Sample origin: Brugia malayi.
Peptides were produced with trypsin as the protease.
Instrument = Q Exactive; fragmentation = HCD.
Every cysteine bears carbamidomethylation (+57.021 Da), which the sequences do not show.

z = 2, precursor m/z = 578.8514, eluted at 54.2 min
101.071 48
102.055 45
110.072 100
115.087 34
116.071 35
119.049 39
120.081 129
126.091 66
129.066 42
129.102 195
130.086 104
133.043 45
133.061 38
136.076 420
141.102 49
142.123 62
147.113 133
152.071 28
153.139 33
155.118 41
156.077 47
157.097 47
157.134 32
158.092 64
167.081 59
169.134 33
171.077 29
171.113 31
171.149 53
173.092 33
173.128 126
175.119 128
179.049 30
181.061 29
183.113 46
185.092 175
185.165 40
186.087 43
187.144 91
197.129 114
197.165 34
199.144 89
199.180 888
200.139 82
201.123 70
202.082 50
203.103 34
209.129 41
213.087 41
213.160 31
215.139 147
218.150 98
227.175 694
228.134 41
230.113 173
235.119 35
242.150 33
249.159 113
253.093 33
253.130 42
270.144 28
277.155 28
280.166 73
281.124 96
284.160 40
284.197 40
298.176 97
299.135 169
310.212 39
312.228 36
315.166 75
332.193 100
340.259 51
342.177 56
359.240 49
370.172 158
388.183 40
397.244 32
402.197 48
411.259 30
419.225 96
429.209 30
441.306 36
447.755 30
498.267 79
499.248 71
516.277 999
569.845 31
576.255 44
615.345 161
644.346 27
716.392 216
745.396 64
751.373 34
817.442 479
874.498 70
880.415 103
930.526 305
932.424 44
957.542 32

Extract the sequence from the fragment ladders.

The neutral mass is 1155.688 Da for the 2+ precursor at m/z 578.8514.

The y series goes from the C-terminus, and its starting value is water plus a proton (19.018):
y1 147.113: +128.095 = K
y2 218.150: +71.037 = A
y3 332.193: +114.043 = N
y4 419.225: +87.032 = S
y5 516.277: +97.052 = P
y6 615.345: +99.068 = V
y7 716.392: +101.047 = T
y8 817.442: +101.050 = T
y9 930.526: +113.084 = L/I
How far from the last y ion to MH+? 226.17 = perhaps L/I + L/I

From a start of one proton (1.007), the b ions read from the N-terminal end:
b2 227.175: +226.168 = perhaps L/I + L/I
b3 340.259: +113.084 = L/I
b4 441.306: +101.047 = T

These steps get as far as [226.168 Da]LTTVPSNAK, leaving the gaps open. L = Leu or Ile.

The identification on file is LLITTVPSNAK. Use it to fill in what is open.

Gap 226.168 -> LL (226.168)
Whole peptide: calculated 1155.686 Da, measured 1155.688.

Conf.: 99%
Annotation: y1+ = 147.113, y2+ = 218.150, y3+ = 332.193, y4+ = 419.225, y5+ = 516.277, y6+ = 615.345, y7+ = 716.392, y8+ = 817.442, y9+ = 930.526, b2+ = 227.175, b3+ = 340.259, b4+ = 441.306, y1-H2O+ = 129.102, y1-NH3+ = 130.086, y2-H2O+ = 200.139, y2-NH3+ = 201.123, y3-NH3+ = 315.166, y4-NH3+ = 402.197, y5-H2O+ = 498.267, y5-NH3+ = 499.248, a2+ = 199.180, precursor-H2O++ = 569.845, internal PS-CO = 157.097, internal NA-CO = 158.092, internal PS-H2O = 167.081, internal VP-CO = 169.134, internal PS = 185.092, internal NA = 186.087, internal IT-CO = 187.144, internal VP = 197.129, internal SN = 202.082, internal TT = 203.103, internal IT = 215.139, internal TVP-H2O = 280.166, internal PSN-H2O = 281.124, internal VPS = 284.160, internal TVP = 298.176, internal PSN = 299.135, internal PSNA = 370.172